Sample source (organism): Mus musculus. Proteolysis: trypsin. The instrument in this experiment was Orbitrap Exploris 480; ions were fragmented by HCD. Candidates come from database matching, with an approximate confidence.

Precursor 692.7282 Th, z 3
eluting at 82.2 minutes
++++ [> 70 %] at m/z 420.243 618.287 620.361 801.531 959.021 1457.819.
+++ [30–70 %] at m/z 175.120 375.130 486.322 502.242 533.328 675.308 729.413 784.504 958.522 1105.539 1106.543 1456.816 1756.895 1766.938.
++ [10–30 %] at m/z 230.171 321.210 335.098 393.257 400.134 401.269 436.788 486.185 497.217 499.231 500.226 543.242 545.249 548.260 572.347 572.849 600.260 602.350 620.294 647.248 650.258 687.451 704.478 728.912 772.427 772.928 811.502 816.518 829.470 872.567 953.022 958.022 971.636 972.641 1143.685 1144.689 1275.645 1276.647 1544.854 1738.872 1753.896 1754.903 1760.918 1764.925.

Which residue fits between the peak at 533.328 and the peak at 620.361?
The distance between the peaks is 87.033, which fits the residue mass of serine (S), 87.032.

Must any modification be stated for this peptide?
Yes. Modification entry: a TMTpro tag on the N-terminus and a TMTpro tag on K13.

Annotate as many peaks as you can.
175.120 = y1 | 401.269 = y4++ | 420.243 = b1 | 436.788 = y5++ | 486.185 = int PSEGD | 486.322 = y6++ | 533.328 = b2 | 572.347 = y8++ | 572.849 = y8++ isotope | 602.350 = b3-H2O | 620.361 = b3 | 687.451 = y3-NH3 | 704.478 = y3 | 728.912 = y11++ | 772.427 = y12++ | 772.928 = y12++ isotope | 784.504 = y4-NH3 | 801.531 = y4 | 872.567 = y5 | 971.636 = y6 | 972.641 = y6 isotope | 1105.539 = b8 | 1106.543 = b8 isotope | 1143.685 = y8 | 1144.689 = y8 isotope | 1275.645 = b10 | 1276.647 = b10 isotope | 1456.816 = y11 | 1457.819 = y11 isotope

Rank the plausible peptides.
  (tmtpro)-DLSPSEGDVAPPK(tmtpro)R [0.99]

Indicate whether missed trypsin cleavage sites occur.
1, namely after K13.